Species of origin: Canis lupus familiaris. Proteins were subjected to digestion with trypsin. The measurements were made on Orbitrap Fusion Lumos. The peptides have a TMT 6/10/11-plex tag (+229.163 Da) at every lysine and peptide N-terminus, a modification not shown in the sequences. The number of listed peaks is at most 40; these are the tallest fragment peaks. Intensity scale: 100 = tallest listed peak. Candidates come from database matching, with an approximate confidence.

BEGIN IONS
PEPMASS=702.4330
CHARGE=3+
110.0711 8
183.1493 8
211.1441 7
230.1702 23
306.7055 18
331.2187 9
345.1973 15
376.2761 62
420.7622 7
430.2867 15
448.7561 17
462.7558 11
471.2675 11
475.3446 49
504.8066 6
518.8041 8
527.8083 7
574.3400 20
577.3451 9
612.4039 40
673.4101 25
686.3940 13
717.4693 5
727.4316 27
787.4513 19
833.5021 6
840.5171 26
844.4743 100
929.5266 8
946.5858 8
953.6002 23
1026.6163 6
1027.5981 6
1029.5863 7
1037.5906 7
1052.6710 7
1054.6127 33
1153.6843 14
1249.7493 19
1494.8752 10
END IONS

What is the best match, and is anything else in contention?
1. TVSGVNGPLVILNHVK (confident, 99%)

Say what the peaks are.
844.4743 b7; 376.2761 y1; 475.3446 y2; 612.4039 y3; 1054.6127 b9; 673.4101 b5; 230.1702 cleaved tag; 574.3400 b4; 787.4513 b6; 306.7055 y3++; 430.2867 b2; 1153.6843 b10; 331.2187 b1; 183.1493 int(PL-CO); 110.0711 imm(H); 1037.5906 b9-NH3; 211.1441 int(PL); 1026.6163 a9

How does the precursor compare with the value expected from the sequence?
The expected m/z is 702.4331, making the error -0.1 ppm.

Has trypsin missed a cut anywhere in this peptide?
The peptide contains none.

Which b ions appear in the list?
b1, b2, b4, b5, b6, b7, b9 and b10.

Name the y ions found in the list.
y1, y2 and y3.